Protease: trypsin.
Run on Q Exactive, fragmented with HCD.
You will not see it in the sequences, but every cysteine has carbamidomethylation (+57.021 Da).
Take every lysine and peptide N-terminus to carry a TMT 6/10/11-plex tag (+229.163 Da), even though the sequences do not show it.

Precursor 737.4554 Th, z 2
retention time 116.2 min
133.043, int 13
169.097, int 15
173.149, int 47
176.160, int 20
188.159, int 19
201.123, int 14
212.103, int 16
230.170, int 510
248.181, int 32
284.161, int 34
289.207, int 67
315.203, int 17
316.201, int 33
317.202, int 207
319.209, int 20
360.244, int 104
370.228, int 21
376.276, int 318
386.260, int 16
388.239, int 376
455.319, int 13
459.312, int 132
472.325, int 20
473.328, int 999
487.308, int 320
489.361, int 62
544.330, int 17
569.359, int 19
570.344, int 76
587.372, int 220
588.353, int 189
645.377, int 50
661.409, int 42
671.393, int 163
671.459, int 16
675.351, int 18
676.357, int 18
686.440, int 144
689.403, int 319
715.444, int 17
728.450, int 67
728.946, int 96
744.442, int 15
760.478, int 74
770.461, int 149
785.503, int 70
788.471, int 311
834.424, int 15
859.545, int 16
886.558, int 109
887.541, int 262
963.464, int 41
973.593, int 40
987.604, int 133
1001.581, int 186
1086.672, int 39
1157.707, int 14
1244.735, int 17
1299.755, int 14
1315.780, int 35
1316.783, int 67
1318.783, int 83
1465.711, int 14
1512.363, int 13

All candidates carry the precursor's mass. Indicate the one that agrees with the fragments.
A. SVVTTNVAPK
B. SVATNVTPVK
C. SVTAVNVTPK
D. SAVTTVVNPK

SAVTTVVNPK, option D. Count of matched b and y ions: 5 for A, 7 for B, 7 for C and 17 for D.

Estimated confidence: confident
Assignments:
ion	m/z
int(VT)	201.123
int(NP)	212.103
tag ion	230.170
a1	289.207
b1	317.202
a2	360.244
b2-H2O	370.228
y1	376.276
b2	388.239
y2-H2O	455.319
a3	459.312
y2	473.328
b3	487.308
y3-H2O	569.359
b4-H2O	570.344
y3	587.372
b4	588.353
a5	661.409
b5-H2O	671.393
y4	686.440
b5	689.403
precursor-H2O^2	728.450
precursor-NH3^2	728.946
a6	760.478
b6-H2O	770.461
y5	785.503
b6	788.471
a7	859.545
y6	886.558
b7	887.541
a8	973.593
y7	987.604
b8	1001.581
y8	1086.672
y9	1157.707